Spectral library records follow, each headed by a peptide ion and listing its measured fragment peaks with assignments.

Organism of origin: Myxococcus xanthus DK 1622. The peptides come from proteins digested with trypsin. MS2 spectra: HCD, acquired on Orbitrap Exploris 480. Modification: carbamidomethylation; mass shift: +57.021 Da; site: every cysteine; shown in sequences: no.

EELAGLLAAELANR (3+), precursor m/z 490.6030
<259.09, 10> <b2>
<272.13, 12>
<279.17, 30>
<289.16, 19> <y2>
<304.16, 61>
<305.66, 8>
<342.20, 8>
<343.18, 10> <y3-NH3>
<344.53, 8>
<354.17, 22> <b3-H2O>
<360.20, 89> <y3>
<401.98, 22>
<402.98, 12>
<420.00, 10>
<435.24, 9>
<473.28, 93> <y4>
<482.22, 37> <b5-H2O>
<555.33, 34>
<563.72, 8>
<585.32, 19>
<595.31, 29> <b6-H2O>
<602.32, 85> <y5>
<604.83, 11>
<613.32, 35> <b6>
<628.32, 9>
<673.36, 100> <y6>
<698.41, 13> <a7>
<726.40, 22> <b7>
<744.40, 77> <y7>
<797.44, 13> <b8>
<913.53, 14>
Estimated confidence: 0.99

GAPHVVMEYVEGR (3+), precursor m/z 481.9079
<251.10, 9>
<267.17, 8>
<295.11, 100>
<320.69, 36>
<323.11, 8>
<334.19, 8> <PHV internal>
<338.68, 9>
<356.15, 7>
<357.15, 8>
<357.25, 16>
<360.70, 9>
<361.19, 61> <y3>
<362.20, 11>
<368.23, 7>
<371.18, 7>
<381.23, 16>
<388.21, 13>
<389.20, 15>
<407.21, 8>
<410.25, 26>
<414.21, 12>
<414.54, 25>
<417.19, 7>
<428.29, 20>
<460.25, 53> <y4>
<462.24, 16> <b5>
<497.27, 7>
<532.31, 8>
<533.31, 10>
<539.28, 8>
<543.32, 8>
<547.80, 15>
<561.31, 18> <b6>
<584.32, 10>
<585.32, 20>
<611.28, 9>
<620.81, 7>
<621.31, 38>
<623.32, 37> <y5>
<629.30, 15>
<640.37, 99>
<642.35, 7>
<649.32, 7> <y11-H2O(2+)>
<650.32, 11>
<676.35, 15>
<692.36, 12> <b7>
<693.35, 11>
<703.34, 8>
<717.39, 8>
<719.38, 13>
<721.40, 12>
<746.44, 9>
<747.42, 16>
<748.39, 36>
<749.39, 54>
<752.36, 14> <y6>
<772.38, 7>
<775.41, 13>
<776.37, 12>
<821.40, 25> <b8>
<880.46, 10>
<984.46, 8> <b9>
<1014.52, 10>
<1144.56, 13>
Estimated confidence: 0.99

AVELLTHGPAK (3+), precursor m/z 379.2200
<255.15, 8> <y5(2+)>
<267.11, 5>
<271.12, 5>
<288.15, 6>
<300.16, 4> <b3>
<305.67, 16> <y6(2+)>
<315.20, 13> <y3>
<335.18, 13>
<336.68, 4>
<338.21, 5>
<342.20, 3> <VEL internal>
<348.23, 10>
<352.20, 3> <LTH internal>
<353.21, 4> <y7-H2O(2+)>
<361.19, 6>
<362.21, 29> <y7(2+)>
<363.17, 5>
<372.22, 57> <y4>
<374.22, 6>
<399.23, 5>
<399.70, 3>
<401.23, 4>
<408.71, 13>
<409.21, 9>
<409.75, 6> <y8-H2O(2+)>
<412.23, 6>
<418.75, 24> <y8(2+)>
<434.24, 4>
<439.26, 6>
<444.22, 6>
<454.74, 3>
<456.26, 3>
<464.23, 4>
<465.27, 13>
<474.27, 100> <y9-H2O(2+)>
<483.27, 35> <y9(2+)>
<491.28, 3>
<499.33, 5>
<502.28, 6>
<509.28, 37> <y5>
<511.30, 4>
<530.28, 27>
<532.81, 8> <y10(2+)>
<548.30, 5>
<558.30, 3>
<571.30, 5>
<576.31, 7>
<592.32, 3> <y6-H2O>
<610.33, 63> <y6>
<629.34, 5>
<633.33, 10>
<651.34, 6>
<661.36, 4>
<669.36, 24>
<672.36, 4>
<705.40, 5> <y7-H2O>
<723.42, 60> <y7>
<773.43, 4>
<774.43, 5>
<801.42, 12>
<816.41, 4>
<819.44, 7>
<836.50, 15> <y8>
<965.55, 4> <y9>
Estimated confidence: 0.99